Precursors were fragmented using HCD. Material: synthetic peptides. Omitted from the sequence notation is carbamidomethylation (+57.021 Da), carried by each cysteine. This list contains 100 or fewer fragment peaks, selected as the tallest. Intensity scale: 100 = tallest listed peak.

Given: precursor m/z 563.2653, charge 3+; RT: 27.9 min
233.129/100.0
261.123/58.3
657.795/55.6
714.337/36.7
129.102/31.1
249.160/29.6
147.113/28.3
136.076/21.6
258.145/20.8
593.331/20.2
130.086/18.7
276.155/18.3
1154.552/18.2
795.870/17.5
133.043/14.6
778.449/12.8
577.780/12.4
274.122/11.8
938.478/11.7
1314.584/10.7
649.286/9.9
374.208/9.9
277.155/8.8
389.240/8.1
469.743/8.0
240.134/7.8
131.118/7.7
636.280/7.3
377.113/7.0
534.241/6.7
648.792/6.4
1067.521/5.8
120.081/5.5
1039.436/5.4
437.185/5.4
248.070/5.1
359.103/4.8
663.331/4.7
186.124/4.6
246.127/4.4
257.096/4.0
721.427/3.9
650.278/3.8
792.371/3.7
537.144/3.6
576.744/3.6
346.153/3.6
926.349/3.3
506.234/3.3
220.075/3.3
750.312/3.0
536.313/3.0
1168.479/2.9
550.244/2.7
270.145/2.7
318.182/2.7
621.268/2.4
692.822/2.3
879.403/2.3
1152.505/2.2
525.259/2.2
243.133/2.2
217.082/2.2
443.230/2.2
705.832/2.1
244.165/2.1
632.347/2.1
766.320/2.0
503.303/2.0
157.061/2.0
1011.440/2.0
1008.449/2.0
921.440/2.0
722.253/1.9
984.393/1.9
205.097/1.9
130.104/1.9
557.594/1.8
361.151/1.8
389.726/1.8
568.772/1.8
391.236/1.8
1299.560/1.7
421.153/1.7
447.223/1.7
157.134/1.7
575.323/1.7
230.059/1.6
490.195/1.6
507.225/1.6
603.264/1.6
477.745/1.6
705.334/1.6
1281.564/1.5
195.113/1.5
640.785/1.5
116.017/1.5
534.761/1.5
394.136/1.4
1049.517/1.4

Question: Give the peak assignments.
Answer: y1 +K = 147.113, y2 +E = 276.155, y3 +I = 389.240, y4 +F = 536.313, y5 +G = 593.331, y6 +K = 721.427, y7 +G = 778.449, y7²⁺ = 389.726, y8 +C = 938.478, y8²⁺ = 469.743, y9 +E = 1067.521, y10 +S = 1154.552, y10²⁺ = 577.780, y11 +C = 1314.584, y11²⁺ = 657.795, y12²⁺ +I = 714.337, y13²⁺ +Y = 795.870, b2 +PY = 261.123, b3 +I = 374.208, b4 +C = 534.241, b5 +S = 621.268, b6 +E = 750.312, b10²⁺ = 576.744, b11 +F = 1299.560, b11²⁺ = 650.278, y1-H2O = 129.102, y1-NH3 = 130.086, y2-H2O = 258.145, y5-H2O = 575.323, y9-H2O = 1049.517, y9-H2O²⁺ = 525.259, y10-H2O²⁺ = 568.772, y11-H2O²⁺ = 648.792, y11-NH3²⁺ = 649.286, y12-H2O²⁺ = 705.334, b5-H2O = 603.264, a2 = 233.129, prec-NH3³⁺ = 557.594, int. GK = 186.124, int. GF = 205.097, int. SE = 217.082, int. CS-CO = 220.075, int. CS-H2O = 230.059, int. IE = 243.133, int. IC-CO = 246.127, int. CS = 248.070, int. YI-CO = 249.160, int. IC = 274.122, int. YI = 277.155, int. GFI = 318.182, int. CGK = 346.153, int. CSE-H2O = 359.103, int. CSE = 377.113, int. YIC = 437.185, int. GFIE = 447.223, int. ICSE = 490.195, int. CSEC = 537.144, imm F = 120.081, imm C(cam) = 133.043, imm Y = 136.076, y12-H2O²⁺ 13C = 705.832

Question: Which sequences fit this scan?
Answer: PYICSECGKGFIEK (99%)

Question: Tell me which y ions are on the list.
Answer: y1, y2, y3, y4, y5, y6, y7, y8, y9, y10, y11, y12 and y13.

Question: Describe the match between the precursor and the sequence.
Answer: The computed m/z is 563.2655; the error is therefore -0.3 ppm.

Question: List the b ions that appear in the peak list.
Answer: b2, b3, b4, b5, b6, b10 and b11.

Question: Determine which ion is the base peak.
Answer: The ion observed at m/z 233.129 is a2. It represents the first 2 residues (PY), charge 1+, minus CO.